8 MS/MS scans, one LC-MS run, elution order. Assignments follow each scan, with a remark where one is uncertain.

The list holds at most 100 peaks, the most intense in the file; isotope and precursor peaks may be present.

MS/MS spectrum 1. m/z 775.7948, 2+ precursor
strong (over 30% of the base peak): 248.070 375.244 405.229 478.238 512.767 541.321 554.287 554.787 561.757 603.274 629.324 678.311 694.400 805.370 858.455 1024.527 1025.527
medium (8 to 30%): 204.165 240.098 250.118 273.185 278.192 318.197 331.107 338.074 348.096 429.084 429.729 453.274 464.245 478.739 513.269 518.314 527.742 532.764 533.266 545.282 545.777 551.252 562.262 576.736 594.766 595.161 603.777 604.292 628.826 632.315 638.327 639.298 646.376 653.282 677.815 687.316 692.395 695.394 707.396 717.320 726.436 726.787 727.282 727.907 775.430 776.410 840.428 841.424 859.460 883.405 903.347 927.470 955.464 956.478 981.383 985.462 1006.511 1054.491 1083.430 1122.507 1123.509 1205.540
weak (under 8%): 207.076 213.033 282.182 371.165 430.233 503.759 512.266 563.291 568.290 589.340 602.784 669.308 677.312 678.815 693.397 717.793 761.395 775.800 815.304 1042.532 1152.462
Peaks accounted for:
y2 318.20
y3 405.23
y4 518.31
y5 646.38
y6 761.40
y7 858.46
y7^2+ 429.73
y9 1122.51
y9^2+ 561.76
b2 248.07
b3 429.08
y7-H2O 840.43
y7-NH3 841.42
y8-H3PO4 927.47
y8-H3PO4^2+ 464.25
y9-H3PO4 1024.53
y9-H3PO4^2+ 512.77
y10-H3PO4 1205.54
y10-H3PO4^2+ 603.27
b3-H3PO4 331.11
b5-H3PO4 595.16
y7^2+ 13C 430.23
y9-H3PO4^2+ 13C 513.27
y9^2+ 13C 562.26
y10-H3PO4^2+ 13C 603.78
y7 13C 859.46
y9-H3PO4 13C 1025.53
y9 13C 1123.51
Sequence: SC[Carbamidomethyl]T[Phospho]PS[Phospho]PDQISHR[Label:13C(6)] [99%]
PTMs: carbamidomethylation on C2, phosphorylation on T3, phosphorylation on S5 and a heavy SILAC label on R12

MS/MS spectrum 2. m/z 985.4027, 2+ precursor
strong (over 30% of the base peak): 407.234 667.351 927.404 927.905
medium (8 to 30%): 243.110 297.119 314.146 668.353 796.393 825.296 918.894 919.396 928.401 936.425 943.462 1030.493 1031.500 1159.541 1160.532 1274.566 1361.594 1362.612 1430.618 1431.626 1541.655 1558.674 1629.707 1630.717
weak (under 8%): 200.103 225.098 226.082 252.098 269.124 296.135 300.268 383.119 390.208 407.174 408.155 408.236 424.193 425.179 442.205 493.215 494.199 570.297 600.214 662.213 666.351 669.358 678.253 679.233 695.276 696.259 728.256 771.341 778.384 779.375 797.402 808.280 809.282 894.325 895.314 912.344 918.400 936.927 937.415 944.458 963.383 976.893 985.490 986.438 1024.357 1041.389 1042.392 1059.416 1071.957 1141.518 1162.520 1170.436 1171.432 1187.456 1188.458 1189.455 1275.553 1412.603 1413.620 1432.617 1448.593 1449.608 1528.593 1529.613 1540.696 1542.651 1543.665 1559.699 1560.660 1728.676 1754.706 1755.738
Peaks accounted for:
y3 407.23
y4 570.30
y5 667.35
y6 796.39
y7 943.46
y8 1030.49
y9 1159.54
y10 1274.57
y11 1361.59
y12 1528.59
b2 243.11
b3 314.15
b4 442.21
y3-NH3 390.21
y6-H2O 778.38
y9-H2O 1141.52
y12-H3PO4 1430.62
y13-H3PO4 1558.67
y14-H3PO4 1629.71
b2-H2O 225.10
b2-NH3 226.08
b3-H2O 296.14
b3-NH3 297.12
b4-H2O 424.19
b4-NH3 425.18
p-NH3^2+ 976.89
int. AQ 200.10
y3 13C 408.24
y5 13C 668.35
y5 13C2 669.36
y6 13C 797.40
y7 13C 944.46
y8 13C 1031.50
y12-H3PO4 13C 1431.63
y14-H3PO4 13C 1630.72
Sequence: QNAQS[Phospho]SDESFEPYPER[Label:13C(6)] [95%]
PTMs: phosphorylation on S5 and a heavy SILAC label on R16

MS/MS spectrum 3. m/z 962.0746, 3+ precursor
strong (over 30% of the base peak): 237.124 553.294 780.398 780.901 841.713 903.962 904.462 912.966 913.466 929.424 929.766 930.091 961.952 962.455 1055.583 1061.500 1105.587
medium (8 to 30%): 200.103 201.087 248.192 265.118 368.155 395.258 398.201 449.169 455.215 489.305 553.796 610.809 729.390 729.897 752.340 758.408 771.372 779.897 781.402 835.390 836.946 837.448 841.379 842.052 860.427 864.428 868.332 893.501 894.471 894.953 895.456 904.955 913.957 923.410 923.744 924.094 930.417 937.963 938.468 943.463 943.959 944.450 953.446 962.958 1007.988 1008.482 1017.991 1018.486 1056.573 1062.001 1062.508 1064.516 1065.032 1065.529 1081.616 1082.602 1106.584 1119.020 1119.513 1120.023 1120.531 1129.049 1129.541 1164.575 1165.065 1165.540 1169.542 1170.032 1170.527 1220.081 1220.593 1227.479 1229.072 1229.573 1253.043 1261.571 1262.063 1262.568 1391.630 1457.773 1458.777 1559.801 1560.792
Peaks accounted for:
y3 398.20
y7 893.50
y9 1105.59
y9^2+ 553.29
y10 1220.59
y10^2+ 610.81
y13 1559.80
y13^2+ 780.40
y14^2+ 836.95
y16^2+ 937.96
y17^2+ 1017.99
y18^2+ 1061.50
y19^2+ 1119.02
y20^2+ 1169.54
b2 265.12
y22-H3PO4^2+ 1261.57
b4-H3PO4 449.17
a2 237.12
p-H3PO4^3+ 929.42
int. PLED 455.22
y9^2+ 13C 553.80
y13^2+ 13C 780.90
y13^2+ 13C2 781.40
y14^2+ 13C 837.45
p-H3PO4^3+ 13C 929.77
y16^2+ 13C 938.47
y17^2+ 13C 1018.49
y18^2+ 13C 1062.00
y18^2+ 13C2 1062.51
y9 13C 1106.58
y19^2+ 13C 1119.51
y19^2+ 13C2 1120.02
y19^2+ 13C3 1120.53
y22-H3PO4^2+ 13C 1262.06
y22-H3PO4^2+ 13C2 1262.57
y13 13C 1560.79
Sequence: TYS[Phospho]DTDSC[Carbamidomethyl]SDIPLEDPDR[Label:13C(6)]PVHC[Carbamidomethyl]SK[Label:2H(4)] [95%]
PTMs: phosphorylation on S3, carbamidomethylation on C8, a heavy SILAC label on R18, carbamidomethylation on C22 and a SILAC label on K24

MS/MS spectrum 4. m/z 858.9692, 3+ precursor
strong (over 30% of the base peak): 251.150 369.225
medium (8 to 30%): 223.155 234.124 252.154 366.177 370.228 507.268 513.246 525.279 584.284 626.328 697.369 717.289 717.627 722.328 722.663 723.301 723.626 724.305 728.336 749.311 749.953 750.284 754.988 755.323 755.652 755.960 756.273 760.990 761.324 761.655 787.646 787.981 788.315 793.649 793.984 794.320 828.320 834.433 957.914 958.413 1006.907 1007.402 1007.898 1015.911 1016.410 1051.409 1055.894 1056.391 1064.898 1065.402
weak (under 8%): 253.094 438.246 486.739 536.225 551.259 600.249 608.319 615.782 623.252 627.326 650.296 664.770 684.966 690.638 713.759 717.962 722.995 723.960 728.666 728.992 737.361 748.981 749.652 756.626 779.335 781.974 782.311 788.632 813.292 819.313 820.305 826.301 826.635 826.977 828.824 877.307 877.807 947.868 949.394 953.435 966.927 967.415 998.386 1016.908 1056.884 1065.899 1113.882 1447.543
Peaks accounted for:
y3 369.23
y4 536.23
y5 623.25
y6 724.31
b2 251.15
b3 366.18
b4 513.25
b5 626.33
b6 697.37
b7 834.43
b11^2+ 713.76
y4-H3PO4 438.25
y5-H3PO4 525.28
y9-H3PO4 1051.41
y18-H3PO4^2+ 1113.88
b5-H2O 608.32
b10-H3PO4^2+ 600.25
b11-H3PO4^2+ 664.77
b14-H3PO4^2+ 877.31
a2 223.16
p-H3PO4^3+ 826.30
int. HD 253.09
b2 13C 252.15
y3 13C 370.23
b5 13C 627.33
p-H3PO4^3+ 13C 826.64
b14-H3PO4^2+ 13C 877.81
Sequence: LHDFLAHS[Phospho]S[Phospho]EES[Phospho]EETSS[Phospho]PPR [98%]
PTMs: phosphorylation on S8, phosphorylation on S9, phosphorylation on S12 and phosphorylation on S17

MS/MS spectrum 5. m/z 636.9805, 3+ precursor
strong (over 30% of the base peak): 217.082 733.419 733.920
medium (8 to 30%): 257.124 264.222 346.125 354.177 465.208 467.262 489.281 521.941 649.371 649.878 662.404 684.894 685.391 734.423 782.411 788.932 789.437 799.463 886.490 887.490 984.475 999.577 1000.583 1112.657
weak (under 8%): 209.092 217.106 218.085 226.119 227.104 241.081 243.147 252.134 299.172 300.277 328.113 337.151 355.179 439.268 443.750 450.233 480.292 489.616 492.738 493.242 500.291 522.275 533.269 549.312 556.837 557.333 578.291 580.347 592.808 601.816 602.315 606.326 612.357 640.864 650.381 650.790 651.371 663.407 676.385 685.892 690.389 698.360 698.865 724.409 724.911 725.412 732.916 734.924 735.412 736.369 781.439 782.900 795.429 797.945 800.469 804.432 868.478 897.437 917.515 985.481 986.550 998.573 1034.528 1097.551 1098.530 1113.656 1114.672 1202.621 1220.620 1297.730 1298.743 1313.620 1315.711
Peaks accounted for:
y2 264.22
y4 480.29
y7 897.44
y8 984.48
y8^2+ 492.74
y9 1097.55
y12^2+ 698.36
y14^2+ 782.41
y14^3+ 521.94
b2 217.08
b3 346.13
y5-H3PO4 549.31
y6-H3PO4 662.40
y7-H3PO4 799.46
y8-H3PO4 886.49
y8-H3PO4^2+ 443.75
y9-H3PO4 999.58
y9-H3PO4^2+ 500.29
y10-H3PO4 1112.66
y10-H3PO4^2+ 556.84
y12-H3PO4 1297.73
y12-H3PO4^2+ 649.37
y13-H3PO4^2+ 684.89
y14-H3PO4^2+ 733.42
y15-H3PO4^2+ 797.95
b3-H2O 328.11
int. EP-H2O 209.09
int. PAG 226.12
int. EP 227.10
int. AGQ 257.12
int. GQI 299.17
int. PAGQ 354.18
int. PAGQI 467.26
int. PAGQIL 580.35
b2 13C 218.09
int. PAGQ 13C 355.18
y8^2+ 13C 493.24
y14^3+ 13C 522.28
y12-H3PO4^2+ 13C 649.88
y12-H3PO4^2+ 13C2 650.38
y6-H3PO4 13C 663.41
y13-H3PO4^2+ 13C 685.39
y13-H3PO4^2+ 13C2 685.89
y12^2+ 13C 698.87
y14-H3PO4^2+ 13C 733.92
y14-H3PO4^2+ 13C2 734.42
y14-H3PO4^2+ 13C3 734.92
y7-H3PO4 13C 800.47
y8-H3PO4 13C 887.49
y8 13C 985.48
y9-H3PO4 13C 1000.58
y10-H3PO4 13C 1113.66
y12-H3PO4 13C 1298.74
Sequence: SEEPAGQILSHLS[Phospho]SELK[Label:2H(4)] [90%]; or SEEPAGQILSHLSS[Phospho]ELK[Label:2H(4)] [10%]
PTMs: phosphorylation on S13 and a SILAC label on K17

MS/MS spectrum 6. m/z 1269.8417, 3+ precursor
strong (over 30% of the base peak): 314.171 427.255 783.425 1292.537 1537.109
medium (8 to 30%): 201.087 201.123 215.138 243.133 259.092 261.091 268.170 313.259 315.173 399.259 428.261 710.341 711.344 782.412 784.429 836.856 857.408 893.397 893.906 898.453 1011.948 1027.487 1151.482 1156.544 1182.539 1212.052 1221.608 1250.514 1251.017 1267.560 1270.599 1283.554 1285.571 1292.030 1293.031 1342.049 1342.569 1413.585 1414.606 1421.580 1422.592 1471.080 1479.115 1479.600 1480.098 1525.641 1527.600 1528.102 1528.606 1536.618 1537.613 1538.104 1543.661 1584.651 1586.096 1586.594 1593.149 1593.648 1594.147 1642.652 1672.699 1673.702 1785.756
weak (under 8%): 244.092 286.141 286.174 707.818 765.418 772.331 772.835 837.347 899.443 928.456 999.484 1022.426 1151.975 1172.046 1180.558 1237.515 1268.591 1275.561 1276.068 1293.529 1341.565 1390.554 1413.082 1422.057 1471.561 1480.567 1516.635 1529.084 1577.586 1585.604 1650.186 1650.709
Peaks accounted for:
y2 313.26
y6 783.43
y7 898.45
y8 1027.49
y9 1156.54
y10 1285.57
y11 1414.61
y11^2+ 707.82
y12 1543.66
y12^2+ 772.33
y13 1672.70
y13^2+ 836.86
y14 1785.76
y14^2+ 893.40
y16^2+ 1022.43
y18^2+ 1151.48
b3 314.17
b4 427.26
y6-H2O 765.42
y10-H2O 1267.56
y12-H2O 1525.64
y20-H3PO4^2+ 1250.51
y22-H3PO4^2+ 1390.55
y24-H3PO4^2+ 1528.10
y25-H3PO4^2+ 1585.60
a3 286.17
a4 399.26
int. AE 201.09
int. EI-CO 215.14
int. EI 243.13
int. EE 259.09
b3 13C 315.17
b4 13C 428.26
y12^2+ 13C 772.84
y6 13C 784.43
y14^2+ 13C 893.91
y18^2+ 13C 1151.98
y20-H3PO4^2+ 13C 1251.02
y24-H3PO4^2+ 13C 1528.61
y25-H3PO4^2+ 13C 1586.10
y25-H3PO4^2+ 13C2 1586.59
y13 13C 1673.70
Sequence: LAEIIDDC[Carbamidomethyl]VT[Phospho]S[Phospho]EEEEELEEEEEEDPEEDR[Label:13C(6)]K[Label:2H(4)] [98%]
PTMs: carbamidomethylation on C8, phosphorylation on T10, phosphorylation on S11, a heavy SILAC label on R29 and a SILAC label on K30

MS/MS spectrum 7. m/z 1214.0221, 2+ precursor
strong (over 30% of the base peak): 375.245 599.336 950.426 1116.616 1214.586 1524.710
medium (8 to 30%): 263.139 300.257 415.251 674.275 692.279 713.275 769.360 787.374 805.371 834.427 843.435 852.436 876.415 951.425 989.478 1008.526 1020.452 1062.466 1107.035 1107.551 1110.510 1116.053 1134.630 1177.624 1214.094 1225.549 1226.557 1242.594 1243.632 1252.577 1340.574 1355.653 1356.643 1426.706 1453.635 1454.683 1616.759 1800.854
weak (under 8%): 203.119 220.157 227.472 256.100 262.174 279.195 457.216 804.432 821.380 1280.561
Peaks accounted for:
y3 415.25
y5 599.34
y8 950.43
y10 1225.55
y11 1340.57
y12 1453.64
y13 1524.71
y15 1800.85
y8-H3PO4 852.44
y11-H3PO4 1242.59
y13-H3PO4 1426.71
b7-H3PO4 692.28
b8-H3PO4 805.37
b9-H3PO4 876.42
b10-H3PO4 989.48
y8 13C 951.43
y10 13C 1226.56
Sequence: S[Phospho]TGSVDYLALDFQPSS[Phospho]PSPHR[Label:13C(6)] [60%]; or STGS[Phospho]VDYLALDFQPSS[Phospho]PSPHR[Label:13C(6)] [10%]; or ST[Phospho]GSVDYLALDFQPSS[Phospho]PSPHR[Label:13C(6)] [5%]

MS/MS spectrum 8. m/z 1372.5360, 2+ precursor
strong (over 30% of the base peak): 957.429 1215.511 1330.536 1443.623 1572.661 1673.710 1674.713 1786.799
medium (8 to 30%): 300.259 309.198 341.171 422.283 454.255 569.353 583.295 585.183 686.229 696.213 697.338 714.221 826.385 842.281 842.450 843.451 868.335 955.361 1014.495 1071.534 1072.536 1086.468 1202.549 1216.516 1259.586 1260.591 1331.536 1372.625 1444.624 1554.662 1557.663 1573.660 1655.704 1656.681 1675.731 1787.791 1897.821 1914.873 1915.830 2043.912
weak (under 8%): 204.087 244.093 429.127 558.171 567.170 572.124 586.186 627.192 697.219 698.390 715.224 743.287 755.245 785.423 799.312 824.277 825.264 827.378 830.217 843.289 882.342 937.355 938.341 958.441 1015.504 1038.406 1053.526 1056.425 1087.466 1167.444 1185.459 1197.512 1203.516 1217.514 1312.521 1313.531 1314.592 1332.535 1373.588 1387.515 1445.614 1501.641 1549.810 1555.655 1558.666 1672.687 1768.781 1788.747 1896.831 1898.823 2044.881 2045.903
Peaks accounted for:
y2 341.17
y3 454.26
y4 583.30
y5 697.34
y6 826.39
y7 957.43
y8 1086.47
y9 1215.51
y10 1330.54
y11 1443.62
y12 1572.66
y13 1673.71
y14 1786.80
y15 1914.87
y16 2043.91
b5 572.12
b7 830.22
y9-H2O 1197.51
y10-H2O 1312.52
y12-H2O 1554.66
y13-H2O 1655.70
y13-NH3 1656.68
y14-H2O 1768.78
y15-H2O 1896.83
y15-NH3 1897.82
b3-H3PO4 244.09
y7 13C 958.44
y8 13C 1087.47
y9 13C 1216.52
y9 13C2 1217.51
y10-H2O 13C 1313.53
y10 13C 1331.54
y10 13C2 1332.54
y11 13C 1444.62
y12-H2O 13C 1555.66
y12 13C 1573.66
y13 13C 1674.71
y14 13C 1787.79
y15-NH3 13C 1898.82
Sequence: SSS[Phospho]DDEEQLTELDEEMENEIC[Carbamidomethyl]R[Label:13C(6)] [55%]; or SS[Phospho]SDDEEQLTELDEEMENEIC[Carbamidomethyl]R[Label:13C(6)] [30%]; or S[Phospho]SSDDEEQLTELDEEMENEIC[Carbamidomethyl]R[Label:13C(6)] [15%]

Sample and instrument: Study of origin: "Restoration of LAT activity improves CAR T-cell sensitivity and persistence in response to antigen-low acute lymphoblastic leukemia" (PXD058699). Species sampled: Homo sapiens. Sample details: strain: Jurkat (CD22BBz CAR clone) co-incubated with NALM6; material: cells; time: 15 min co-incubation; extract: phosphopeptides (TiO2 and Fe-NTA enrichment); fraction: high pH fraction 5. Digestion of the proteins employed trypsin. Mass spectrometer: Q Exactive HF-X. Fragmentation method: HCD.